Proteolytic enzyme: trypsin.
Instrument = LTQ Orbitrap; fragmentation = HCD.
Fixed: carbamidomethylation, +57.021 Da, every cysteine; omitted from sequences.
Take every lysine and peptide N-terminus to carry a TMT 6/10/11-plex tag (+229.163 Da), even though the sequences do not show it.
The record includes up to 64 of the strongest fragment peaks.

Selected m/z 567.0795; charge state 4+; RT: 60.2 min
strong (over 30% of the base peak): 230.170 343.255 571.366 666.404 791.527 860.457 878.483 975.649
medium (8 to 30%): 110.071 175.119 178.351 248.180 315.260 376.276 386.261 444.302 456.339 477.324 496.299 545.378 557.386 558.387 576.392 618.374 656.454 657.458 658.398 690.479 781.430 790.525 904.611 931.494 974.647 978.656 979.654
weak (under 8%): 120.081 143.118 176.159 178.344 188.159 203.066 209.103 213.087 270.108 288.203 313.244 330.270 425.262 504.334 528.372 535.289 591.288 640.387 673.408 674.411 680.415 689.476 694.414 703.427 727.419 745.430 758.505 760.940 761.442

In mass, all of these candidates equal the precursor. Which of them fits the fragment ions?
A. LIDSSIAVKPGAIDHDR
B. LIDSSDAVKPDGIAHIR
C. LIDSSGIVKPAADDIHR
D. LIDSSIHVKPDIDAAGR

It is B, LIDSSDAVKPDGIAHIR. In terms of matched b and y ions, the counts are 7 for A, 18 for B, 8 for C and 7 for D.

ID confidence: confident
Assignments: 110.071 imm H, 175.119 y1, 203.066 internal DS, 209.103 internal AH, 213.087 internal PD, 230.170 tag ion, 270.108 internal PDG, 288.203 y2, 315.260 a1, 343.255 b1, 425.262 y3, 456.339 b2, 496.299 y4, 528.372 internal AVK, 571.366 b3, 591.288 internal PDGIAH, 618.374 y9(2+), 640.387 b4-H2O, 658.398 b4, 666.404 y6, 694.414 b9(2+), 703.427 y11(2+), 727.419 b5-H2O, 745.430 b5, 760.940 y12(2+), 761.442 y12(2+) iso1, 781.430 y7, 860.457 b6, 878.483 y8, 931.494 b7